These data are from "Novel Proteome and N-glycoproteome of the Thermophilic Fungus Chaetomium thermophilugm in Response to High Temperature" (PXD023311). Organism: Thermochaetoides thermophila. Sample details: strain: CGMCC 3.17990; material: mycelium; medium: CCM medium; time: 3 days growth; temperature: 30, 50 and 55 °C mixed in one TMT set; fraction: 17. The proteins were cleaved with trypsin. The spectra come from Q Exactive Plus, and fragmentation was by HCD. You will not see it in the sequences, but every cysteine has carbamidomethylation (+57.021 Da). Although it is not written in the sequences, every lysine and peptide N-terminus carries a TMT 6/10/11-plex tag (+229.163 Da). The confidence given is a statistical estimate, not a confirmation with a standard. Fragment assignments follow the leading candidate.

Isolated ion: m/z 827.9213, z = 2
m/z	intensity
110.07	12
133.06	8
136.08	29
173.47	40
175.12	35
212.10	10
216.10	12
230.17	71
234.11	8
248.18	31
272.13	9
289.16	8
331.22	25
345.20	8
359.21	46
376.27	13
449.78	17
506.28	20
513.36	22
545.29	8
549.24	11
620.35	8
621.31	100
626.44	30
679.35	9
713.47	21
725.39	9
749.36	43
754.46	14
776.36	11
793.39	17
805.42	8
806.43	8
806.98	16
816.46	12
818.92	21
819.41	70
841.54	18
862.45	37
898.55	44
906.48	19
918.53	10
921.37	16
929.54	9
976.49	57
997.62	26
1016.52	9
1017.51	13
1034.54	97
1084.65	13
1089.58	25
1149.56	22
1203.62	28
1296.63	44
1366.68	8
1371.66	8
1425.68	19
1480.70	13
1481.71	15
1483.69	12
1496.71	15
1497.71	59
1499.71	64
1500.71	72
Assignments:
- 175.12: y1 +R
- 289.16: y2 +N
- 679.35: y5 +LNY
- 793.39: y6 +N
- 906.48: y7 +L
- 1034.54: y8 +Q
- 1149.56: y9 +D
- 1296.63: y10 +F
- 359.21: b1 +E
- 506.28: b2 +F
- 621.31: b3 +D
- 749.36: b4 +Q
- 862.45: b5 +L
- 976.49: b6 +N
- 1089.58: b7 +L
- 1203.62: b8 +N
- 1366.68: b9 +Y
- 272.13: y2-NH3
- 549.24: y4-NH3
- 776.36: y6-NH3
- 1017.51: y8-NH3
- 331.22: a1
- 818.92: p-H2O²⁺
- 819.41: p-NH3²⁺
- 136.08: Y immonium
- 230.17: whole tag
Possible identities:
  EFDQLNLNYNR (almost certain)
Chemical formula: C70[13C]4H112N19[15N]O23
Explained intensity: 54%
Bond coverage: 10 of 10
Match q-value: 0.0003
Source protein: DNA mismatch repair protein msh2-like protein (CTHT_0016610, G0S2B1)
Residues: 553-563
Organism: Chaetomium thermophilum
Neutral mass: 1653.828 Da